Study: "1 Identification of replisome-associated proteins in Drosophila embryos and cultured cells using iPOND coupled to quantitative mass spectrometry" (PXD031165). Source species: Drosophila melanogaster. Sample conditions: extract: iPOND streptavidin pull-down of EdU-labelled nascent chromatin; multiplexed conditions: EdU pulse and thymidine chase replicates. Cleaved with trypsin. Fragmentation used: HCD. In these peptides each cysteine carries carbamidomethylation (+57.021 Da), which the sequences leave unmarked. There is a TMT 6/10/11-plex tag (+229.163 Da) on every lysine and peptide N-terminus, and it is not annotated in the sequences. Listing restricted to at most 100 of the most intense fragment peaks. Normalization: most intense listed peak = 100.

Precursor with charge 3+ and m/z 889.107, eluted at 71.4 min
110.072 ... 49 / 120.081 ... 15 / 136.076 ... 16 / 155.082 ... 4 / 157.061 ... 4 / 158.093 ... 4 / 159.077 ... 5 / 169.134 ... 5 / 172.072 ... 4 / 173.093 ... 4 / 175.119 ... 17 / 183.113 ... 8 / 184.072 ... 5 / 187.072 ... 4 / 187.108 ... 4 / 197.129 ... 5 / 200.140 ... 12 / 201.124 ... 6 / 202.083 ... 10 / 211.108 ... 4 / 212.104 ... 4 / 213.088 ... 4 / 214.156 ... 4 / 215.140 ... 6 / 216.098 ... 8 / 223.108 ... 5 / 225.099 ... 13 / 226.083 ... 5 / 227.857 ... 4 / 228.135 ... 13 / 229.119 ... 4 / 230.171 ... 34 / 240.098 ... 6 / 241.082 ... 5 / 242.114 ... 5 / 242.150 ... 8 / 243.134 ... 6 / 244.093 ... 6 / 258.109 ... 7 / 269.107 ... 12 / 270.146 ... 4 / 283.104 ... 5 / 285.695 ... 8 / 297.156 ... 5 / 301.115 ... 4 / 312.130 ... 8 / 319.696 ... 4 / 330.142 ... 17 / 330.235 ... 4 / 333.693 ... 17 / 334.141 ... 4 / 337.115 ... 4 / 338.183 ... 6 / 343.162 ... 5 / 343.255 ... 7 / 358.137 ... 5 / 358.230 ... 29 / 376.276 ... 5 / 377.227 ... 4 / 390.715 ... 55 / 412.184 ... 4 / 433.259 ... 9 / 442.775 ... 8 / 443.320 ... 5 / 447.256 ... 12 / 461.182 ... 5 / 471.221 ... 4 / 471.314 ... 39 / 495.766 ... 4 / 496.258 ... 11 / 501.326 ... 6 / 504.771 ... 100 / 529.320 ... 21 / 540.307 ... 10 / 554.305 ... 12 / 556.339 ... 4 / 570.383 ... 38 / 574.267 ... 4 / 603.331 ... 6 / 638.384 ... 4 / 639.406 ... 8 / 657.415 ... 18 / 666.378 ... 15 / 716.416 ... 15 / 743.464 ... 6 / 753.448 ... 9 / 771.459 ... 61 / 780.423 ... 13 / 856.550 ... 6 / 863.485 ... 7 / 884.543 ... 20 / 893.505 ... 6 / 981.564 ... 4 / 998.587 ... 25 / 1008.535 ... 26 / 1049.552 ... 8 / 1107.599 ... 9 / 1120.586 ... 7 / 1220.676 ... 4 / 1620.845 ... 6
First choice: QIVSNLNLSATNSYNDQLMHSS [highly likely]
Formula: C109[13C]4H182N31[15N]O40S
Intensity explained: 37%
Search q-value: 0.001
Neutral mass: 2664.299 Da
Stretches of unproven order: L8-Q17, H20-S22
Identified fragments:
330.142	y3 +HSS
461.182	y4 +M
574.267	y5 +L
358.230	b1 +Q
471.314	b2 +I
570.383	b3 +V
657.415	b4 +S
771.459	b5 +N
884.543	b6 +L
998.587	b7 +N
312.130	y3-H2O
639.406	b4-H2O
753.448	b5-H2O
981.564	b7-NH3
330.235	a1
443.320	a2
743.464	a5
856.550	a6
358.137	int NDQ
471.221	int NDQL
110.072	imm H
136.076	imm Y
230.171	cleaved tag